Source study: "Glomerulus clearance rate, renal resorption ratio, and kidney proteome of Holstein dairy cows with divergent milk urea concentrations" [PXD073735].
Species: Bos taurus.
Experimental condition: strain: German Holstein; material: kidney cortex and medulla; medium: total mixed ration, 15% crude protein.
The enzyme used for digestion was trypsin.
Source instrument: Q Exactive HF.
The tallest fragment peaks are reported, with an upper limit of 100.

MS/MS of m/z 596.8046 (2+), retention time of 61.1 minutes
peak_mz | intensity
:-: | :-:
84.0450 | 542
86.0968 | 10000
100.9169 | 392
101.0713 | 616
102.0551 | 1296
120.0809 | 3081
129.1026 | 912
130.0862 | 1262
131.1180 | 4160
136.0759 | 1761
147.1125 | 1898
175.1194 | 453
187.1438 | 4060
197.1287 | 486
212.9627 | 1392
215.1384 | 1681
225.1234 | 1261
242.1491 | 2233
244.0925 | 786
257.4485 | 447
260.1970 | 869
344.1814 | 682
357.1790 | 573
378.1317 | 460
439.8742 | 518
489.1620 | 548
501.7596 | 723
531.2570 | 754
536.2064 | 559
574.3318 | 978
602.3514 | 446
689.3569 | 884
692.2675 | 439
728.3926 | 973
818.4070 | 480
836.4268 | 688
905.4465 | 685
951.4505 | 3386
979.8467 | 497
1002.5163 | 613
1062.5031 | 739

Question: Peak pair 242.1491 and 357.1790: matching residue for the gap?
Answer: With a residue mass of 115.0269, aspartate (D) matches the gap of 115.0299.

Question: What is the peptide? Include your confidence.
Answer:
* LQDFDWQIK	99%

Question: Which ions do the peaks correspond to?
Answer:
86.0968 imm. L/I
951.4505 y7
120.0809 imm. F
242.1491 b2
147.1125 y1
130.0862 y1-NH3
225.1234 b2-NH3
574.3318 y4
129.1026 y1-H2O
689.3569 y5
260.1970 y2
244.0925 internal QD
531.2570 y8-H2O(2+)
836.4268 y6
101.0713 imm. Q
357.1790 b3
84.0450 imm. Q-NH3
818.4070 y6-H2O

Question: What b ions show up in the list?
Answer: b2 and b3.

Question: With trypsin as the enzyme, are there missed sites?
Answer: None were missed.

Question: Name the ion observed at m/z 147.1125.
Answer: Peak at m/z 147.1125, assigned y1: the last residue (K), charge 1+.